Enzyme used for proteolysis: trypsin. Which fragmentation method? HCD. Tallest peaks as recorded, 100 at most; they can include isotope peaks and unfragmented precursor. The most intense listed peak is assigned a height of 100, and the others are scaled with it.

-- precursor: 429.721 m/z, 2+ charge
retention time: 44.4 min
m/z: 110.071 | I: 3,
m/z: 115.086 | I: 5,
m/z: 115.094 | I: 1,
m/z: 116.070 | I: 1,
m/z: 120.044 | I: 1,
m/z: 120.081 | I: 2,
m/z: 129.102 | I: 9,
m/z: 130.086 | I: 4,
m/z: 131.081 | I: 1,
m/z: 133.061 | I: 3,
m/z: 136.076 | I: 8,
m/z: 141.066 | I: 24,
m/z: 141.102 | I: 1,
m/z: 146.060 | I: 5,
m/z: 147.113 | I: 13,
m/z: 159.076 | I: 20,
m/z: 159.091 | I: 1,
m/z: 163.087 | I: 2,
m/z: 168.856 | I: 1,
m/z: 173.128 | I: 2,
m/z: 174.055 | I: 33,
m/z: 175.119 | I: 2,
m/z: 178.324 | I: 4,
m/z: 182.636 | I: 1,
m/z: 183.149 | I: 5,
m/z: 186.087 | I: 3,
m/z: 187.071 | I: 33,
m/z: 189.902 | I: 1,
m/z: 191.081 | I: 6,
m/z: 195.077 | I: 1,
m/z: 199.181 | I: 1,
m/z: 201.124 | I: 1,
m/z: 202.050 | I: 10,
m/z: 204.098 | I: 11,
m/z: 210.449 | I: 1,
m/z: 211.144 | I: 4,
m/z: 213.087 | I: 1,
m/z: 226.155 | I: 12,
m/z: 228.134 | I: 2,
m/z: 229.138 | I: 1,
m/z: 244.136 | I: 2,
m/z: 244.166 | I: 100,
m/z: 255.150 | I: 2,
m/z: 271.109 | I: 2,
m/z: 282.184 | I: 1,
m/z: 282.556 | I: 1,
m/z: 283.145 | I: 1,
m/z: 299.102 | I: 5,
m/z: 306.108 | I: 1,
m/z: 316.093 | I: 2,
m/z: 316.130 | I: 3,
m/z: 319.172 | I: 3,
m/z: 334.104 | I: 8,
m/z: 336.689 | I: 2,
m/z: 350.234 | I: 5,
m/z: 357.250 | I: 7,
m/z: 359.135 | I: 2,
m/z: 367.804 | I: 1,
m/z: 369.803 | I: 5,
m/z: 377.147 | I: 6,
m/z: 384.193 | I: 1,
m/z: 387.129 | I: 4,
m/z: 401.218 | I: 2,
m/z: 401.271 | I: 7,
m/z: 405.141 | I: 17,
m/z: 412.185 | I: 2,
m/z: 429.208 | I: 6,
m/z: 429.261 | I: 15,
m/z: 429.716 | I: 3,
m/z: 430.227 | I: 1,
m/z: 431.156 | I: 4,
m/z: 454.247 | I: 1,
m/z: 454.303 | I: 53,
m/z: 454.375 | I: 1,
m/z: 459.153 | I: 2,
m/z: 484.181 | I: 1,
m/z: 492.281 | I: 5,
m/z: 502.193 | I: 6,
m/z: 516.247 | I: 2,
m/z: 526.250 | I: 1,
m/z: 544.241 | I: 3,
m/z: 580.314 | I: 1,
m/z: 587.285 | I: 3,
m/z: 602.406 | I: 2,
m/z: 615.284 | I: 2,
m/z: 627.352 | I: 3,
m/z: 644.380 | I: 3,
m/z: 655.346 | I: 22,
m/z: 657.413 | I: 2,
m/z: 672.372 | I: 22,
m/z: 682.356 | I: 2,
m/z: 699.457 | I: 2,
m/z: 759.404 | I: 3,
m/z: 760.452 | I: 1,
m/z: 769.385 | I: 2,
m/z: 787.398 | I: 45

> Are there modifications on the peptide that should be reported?
Yes, dioxidation on W3.

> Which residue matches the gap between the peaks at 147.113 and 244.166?
A gap of 97.053 fits proline (P), residue mass 97.053.

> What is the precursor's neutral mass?
857.427 Da = 2 × (m/z − 1.00728).

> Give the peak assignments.
147.113 -> y1, 244.166 -> y2, 357.250 -> y3, 454.303 -> y4, 672.372 -> y5, 336.689 -> y5²⁺, 787.398 -> y6, 187.071 -> b2, 405.141 -> b3, 502.193 -> b4, 615.284 -> b5, 129.102 -> y1-H2O, 130.086 -> y1-NH3, 226.155 -> y2-H2O, 655.346 -> y5-NH3, 769.385 -> y6-H2O, 387.129 -> b3-H2O, 484.181 -> b4-H2O, 159.076 -> a2, 377.147 -> a3, 587.285 -> a5, 183.149 -> int PL-CO, 211.144 -> int PL, 306.108 -> int DW(+31.99)-CO, 316.130 -> int W(+31.99)P, 334.104 -> int DW(+31.99), 431.156 -> int DW(+31.99)P, 544.241 -> int DW(+31.99)PL, 159.091 -> imm. W

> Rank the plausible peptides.
ADW(+31.99)PLPK [very likely]

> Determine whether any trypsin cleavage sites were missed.
It has none.

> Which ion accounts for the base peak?
Ion: y2. m/z: 244.166. Corresponds to the last 2 residues (PK), charge 1+.